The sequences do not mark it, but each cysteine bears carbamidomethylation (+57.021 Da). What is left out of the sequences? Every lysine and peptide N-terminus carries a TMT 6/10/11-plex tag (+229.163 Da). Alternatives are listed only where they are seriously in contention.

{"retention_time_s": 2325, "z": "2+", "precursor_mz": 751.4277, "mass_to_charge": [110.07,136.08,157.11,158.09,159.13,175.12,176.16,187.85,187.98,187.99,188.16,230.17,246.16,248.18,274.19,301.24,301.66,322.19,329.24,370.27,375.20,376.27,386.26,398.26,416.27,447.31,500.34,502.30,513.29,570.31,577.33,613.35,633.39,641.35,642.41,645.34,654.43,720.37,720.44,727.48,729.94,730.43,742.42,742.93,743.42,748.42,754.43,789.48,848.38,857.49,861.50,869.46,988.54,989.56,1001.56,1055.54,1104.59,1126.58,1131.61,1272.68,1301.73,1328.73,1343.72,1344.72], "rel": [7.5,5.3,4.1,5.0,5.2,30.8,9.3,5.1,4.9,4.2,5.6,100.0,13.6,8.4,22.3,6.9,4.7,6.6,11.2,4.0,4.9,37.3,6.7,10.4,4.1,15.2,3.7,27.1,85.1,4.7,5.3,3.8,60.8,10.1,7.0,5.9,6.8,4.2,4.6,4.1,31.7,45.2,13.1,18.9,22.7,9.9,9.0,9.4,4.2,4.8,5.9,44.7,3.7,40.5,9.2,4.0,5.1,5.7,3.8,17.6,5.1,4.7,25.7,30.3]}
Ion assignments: y1 +K at 376.27, y2 +A at 447.31, y3 +W at 633.39, y4 +D at 748.42, y5 +L at 861.50, y7 +GA at 989.56, y8 +D at 1104.59, b2 +PA at 398.26, b3 +D at 513.29, b4 +G at 570.31, b5 +A at 641.35, b6 +L at 754.43, b7 +D at 869.46, b8 +W at 1055.54, b9 +A at 1126.58, a2 at 370.27, a5 at 613.35, prec-H2O++ at 742.42, whole tag at 230.17, prec-H2O++ M+1 at 742.93
Assignment: PADGALDWAK (confident, 99%)
Modified residues: only the fixed ones
Bond coverage: 8 of 9
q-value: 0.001
Precursor neutral mass: 1500.841 Da
Order not shown by the fragments: P1-A2

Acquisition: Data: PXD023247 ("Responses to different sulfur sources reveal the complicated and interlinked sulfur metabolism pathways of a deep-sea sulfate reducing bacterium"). The sample was sourced from Oceanidesulfovibrio marinus. Experimental condition: run type: fraction series; strain: CS1; material: cells. Proteins were cut into peptides with trypsin. The measurements used Q Exactive Plus as the mass spectrometer and HCD for fragmentation.